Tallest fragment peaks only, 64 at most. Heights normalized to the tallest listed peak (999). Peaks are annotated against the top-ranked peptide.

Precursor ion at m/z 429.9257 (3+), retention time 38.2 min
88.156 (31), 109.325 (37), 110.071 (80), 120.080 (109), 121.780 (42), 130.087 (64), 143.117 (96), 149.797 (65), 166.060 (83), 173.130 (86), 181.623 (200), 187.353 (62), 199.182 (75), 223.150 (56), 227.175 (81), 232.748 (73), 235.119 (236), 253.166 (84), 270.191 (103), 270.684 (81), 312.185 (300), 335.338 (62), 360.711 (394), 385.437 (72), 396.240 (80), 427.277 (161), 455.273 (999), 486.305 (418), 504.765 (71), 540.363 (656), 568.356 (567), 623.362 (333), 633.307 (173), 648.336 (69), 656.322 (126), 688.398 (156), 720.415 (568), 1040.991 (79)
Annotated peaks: 455.27: b(4) | 540.36: a(5) | 720.42: y(6) | 568.36: b(5) | 486.31: y(4) | 360.71: y(6)²⁺ | 623.36: y(5) | 312.19: y(5)²⁺ | 235.12: internal PH | 427.28: a(4) | 270.19: b(2) | 253.17: b(2)-NH3 | 110.07: Imm-H
Hits:
1. RIQGIPHLRPT	99%
Modified residues: none
Precursor mass error: -1.4 ppm
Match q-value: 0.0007
Source protein: Large ribosomal subunit protein eL34y (RPL34B, Q9FE65)
Organism: Arabidopsis thaliana
Precursor neutral mass: 1286.755 Da
Peptide ends: one end was not made by the enzyme

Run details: Organism(s): Arabidopsis thaliana. Sample conditions: genotype: DCS2 overexpression (YFP tag); treatment: immunoprecipitation bait DCS2 (YFP tag). Digestion enzyme: trypsin. The instrument in this experiment was Orbitrap Fusion; ions were fragmented by HCD.